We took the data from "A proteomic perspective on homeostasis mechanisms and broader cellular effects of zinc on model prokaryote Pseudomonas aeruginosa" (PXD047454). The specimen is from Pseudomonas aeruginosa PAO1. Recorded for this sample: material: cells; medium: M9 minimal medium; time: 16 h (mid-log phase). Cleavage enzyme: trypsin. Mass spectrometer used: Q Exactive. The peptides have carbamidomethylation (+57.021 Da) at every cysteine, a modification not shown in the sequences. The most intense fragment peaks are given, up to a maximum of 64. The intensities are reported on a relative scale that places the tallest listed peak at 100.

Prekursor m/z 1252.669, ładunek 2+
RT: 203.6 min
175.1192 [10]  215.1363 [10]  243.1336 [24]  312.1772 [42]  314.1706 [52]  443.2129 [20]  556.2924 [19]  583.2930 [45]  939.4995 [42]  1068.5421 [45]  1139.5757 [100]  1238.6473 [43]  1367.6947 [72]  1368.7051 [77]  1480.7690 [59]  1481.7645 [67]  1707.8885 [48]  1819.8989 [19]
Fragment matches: 1139.5757 y11, 1368.7051 y13 iso1, 1367.6947 y13, 1481.7645 y14 iso1, 1480.7690 y14, 314.1706 b3, 1707.8885 y16, 1068.5421 y10, 583.2930 y5, 1238.6473 y12, 939.4995 y9, 312.1772 y2, 243.1336 b2, 443.2129 int EALE, 556.2924 b5, 215.1363 a2, 175.1192 y1
First choice: IEALELQNLLEVAEATAIAAEHR [very high]
Backbone bonds with an ion: 13 of 22 | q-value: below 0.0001 | Source protein: Succinate dehydrogenase flavoprotein subunit (sdhA, Q9I3D5) | Location: 513-535 | Stretches of unproven order: I1-E2, L4-E5, L6-Q7, N8-L9, A15-I18, A19-E21